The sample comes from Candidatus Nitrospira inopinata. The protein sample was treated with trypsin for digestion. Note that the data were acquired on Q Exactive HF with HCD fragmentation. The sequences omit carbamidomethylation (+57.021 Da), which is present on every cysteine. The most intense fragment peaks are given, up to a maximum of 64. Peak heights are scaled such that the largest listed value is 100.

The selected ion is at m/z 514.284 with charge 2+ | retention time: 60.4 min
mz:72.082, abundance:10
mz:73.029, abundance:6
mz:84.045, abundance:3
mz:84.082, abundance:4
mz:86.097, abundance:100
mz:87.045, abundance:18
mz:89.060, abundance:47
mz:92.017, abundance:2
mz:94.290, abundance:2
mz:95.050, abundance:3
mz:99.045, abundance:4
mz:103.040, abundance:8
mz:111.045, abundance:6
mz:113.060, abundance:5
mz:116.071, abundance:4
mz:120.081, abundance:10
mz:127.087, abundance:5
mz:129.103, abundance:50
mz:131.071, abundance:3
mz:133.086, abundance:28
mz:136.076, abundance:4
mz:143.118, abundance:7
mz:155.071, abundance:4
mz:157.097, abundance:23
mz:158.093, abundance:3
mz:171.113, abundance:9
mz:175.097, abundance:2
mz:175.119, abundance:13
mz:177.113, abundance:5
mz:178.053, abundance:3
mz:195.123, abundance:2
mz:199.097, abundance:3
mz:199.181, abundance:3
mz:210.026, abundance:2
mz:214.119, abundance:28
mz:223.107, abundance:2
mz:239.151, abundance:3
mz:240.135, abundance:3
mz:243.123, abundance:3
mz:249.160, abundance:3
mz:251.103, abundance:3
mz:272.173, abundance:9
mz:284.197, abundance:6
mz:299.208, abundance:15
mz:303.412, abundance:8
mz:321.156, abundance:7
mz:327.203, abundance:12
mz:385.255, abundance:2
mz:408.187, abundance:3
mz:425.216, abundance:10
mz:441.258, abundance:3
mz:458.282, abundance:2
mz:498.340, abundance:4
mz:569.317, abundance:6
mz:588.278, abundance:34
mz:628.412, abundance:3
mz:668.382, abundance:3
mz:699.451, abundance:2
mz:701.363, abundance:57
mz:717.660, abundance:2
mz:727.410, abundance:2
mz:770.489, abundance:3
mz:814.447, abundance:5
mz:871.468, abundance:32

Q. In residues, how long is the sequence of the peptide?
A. 8 amino acid residues.

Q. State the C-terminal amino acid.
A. R, arginine.

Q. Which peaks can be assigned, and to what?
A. 175.119: y1 +R | 425.216: y3 +SY | 588.278: y4 +Y | 701.363: y5 +L | 814.447: y6 +I | 871.468: y7 +G | 157.097: b1 +(+43.01)-I | 214.119: b2 +G | 327.203: b3 +I | 158.093: y1-NH3 | 321.156: y2-NH3 | 408.187: y3-NH3 | 129.103: a1 | 299.208: a3 | 143.118: internal GI-CO | 171.113: internal GI | 223.107: internal YS-CO | 251.103: internal YS | 284.197: internal GIL | 86.097: immonium L/I | 136.076: immonium Y

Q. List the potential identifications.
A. (+43.01)-IGILYSYR
Probability: 90%